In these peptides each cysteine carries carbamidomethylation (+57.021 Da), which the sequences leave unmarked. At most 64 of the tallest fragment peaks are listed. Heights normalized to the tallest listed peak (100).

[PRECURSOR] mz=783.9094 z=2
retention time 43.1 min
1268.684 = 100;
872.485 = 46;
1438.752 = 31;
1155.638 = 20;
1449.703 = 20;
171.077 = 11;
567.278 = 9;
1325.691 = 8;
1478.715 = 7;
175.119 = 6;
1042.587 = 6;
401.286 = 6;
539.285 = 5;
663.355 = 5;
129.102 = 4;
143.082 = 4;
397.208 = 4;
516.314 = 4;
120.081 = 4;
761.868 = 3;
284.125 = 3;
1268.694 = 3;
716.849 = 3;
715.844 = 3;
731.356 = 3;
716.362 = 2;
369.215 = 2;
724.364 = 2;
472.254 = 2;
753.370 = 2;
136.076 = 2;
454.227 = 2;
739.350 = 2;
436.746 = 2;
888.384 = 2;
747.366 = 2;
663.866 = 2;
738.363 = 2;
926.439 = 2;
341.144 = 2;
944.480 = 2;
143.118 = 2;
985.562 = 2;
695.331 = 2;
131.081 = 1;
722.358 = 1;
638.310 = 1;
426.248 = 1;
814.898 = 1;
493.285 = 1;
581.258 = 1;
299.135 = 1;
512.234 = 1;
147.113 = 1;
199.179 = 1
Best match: GAP(ox)GP(ox)P(ox)GLP(ox)GSVDLLR, probability 75%
Matched peaks: y1 (175.119), y3 (401.286), y4 (516.314), y8 (872.485), y8^2+ (436.746), y9 (985.562), y9^2+ (493.285), y10 (1042.587), y11 (1155.638), y12 (1268.684), y13^2+ (663.355), y14 (1438.752), b4 (299.135), b8 (695.331), int. P(ox)G-CO (143.082), int. P(ox)G (171.077), int. P(ox)GP(ox) (284.125), int. GP(ox)P(ox)G (341.144), int. P(ox)P(ox)GL (397.208), int. P(ox)GLP(ox)G (454.227), int. P(ox)GP(ox)P(ox)GL (567.278)

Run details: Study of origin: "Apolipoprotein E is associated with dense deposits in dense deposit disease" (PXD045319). Sample source (organism): Homo sapiens. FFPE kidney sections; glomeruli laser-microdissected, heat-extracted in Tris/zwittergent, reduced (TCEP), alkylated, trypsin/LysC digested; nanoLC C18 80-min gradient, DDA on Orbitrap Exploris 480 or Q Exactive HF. Recorded for this sample: material: laser-microdissected glomeruli (FFPE kidney biopsy). Peptides were generated by digestion with trypsin.